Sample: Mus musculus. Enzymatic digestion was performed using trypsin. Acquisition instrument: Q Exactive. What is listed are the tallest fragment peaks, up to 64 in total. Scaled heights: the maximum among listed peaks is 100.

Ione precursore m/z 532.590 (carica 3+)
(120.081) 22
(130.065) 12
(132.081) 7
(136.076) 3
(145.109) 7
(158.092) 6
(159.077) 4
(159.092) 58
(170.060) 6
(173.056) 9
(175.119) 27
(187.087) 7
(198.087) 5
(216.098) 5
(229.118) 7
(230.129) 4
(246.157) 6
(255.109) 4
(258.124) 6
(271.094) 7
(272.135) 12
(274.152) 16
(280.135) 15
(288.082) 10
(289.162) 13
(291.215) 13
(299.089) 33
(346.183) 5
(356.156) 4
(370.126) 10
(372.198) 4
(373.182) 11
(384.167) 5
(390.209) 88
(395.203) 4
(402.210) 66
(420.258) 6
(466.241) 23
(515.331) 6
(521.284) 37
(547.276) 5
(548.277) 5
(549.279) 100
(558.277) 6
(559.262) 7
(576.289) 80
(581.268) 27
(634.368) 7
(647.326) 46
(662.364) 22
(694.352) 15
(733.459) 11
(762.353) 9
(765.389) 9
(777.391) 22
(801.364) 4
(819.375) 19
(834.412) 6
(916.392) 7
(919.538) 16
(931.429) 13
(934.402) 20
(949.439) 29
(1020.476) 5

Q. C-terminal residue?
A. It is arginine (R).

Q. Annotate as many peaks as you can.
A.
ion	m/z
immonium F	120.081
whole tag	145.109
y1-NH3	158.092
immonium W	159.092
internal DG	173.056
y1	175.119
internal TN-H2O	198.087
internal TN	216.098
internal LD	229.118
internal AW-CO	230.129
a1	246.157
internal AW	258.124
y2-NH3	272.135
b1	274.152
y4-NH3 2+	280.135
internal DGD	288.082
y2	289.162
y3-H2O	372.198
y3-NH3	373.182
y3	390.209
b2	402.210
a3	521.284
b3	549.279
y4-H2O	558.277
y4-NH3	559.262
y4	576.289
a4	634.368
y5	647.326
b4	662.364
y6	762.353
b5	777.391
y7-H2O	801.364
y7	819.375
b6	834.412
y8-H2O	916.392
b7-H2O	931.429
y8	934.402
b7	949.439
b8	1020.476

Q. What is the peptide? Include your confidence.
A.
1. [iTRAQ4plex]-EQFLDGDAWTNR	99%

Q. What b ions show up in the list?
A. b1, b2, b3, b4, b5, b6, b7 and b8.

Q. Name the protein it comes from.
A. Calreticulin (Calr, P14211), residues 25 to 36.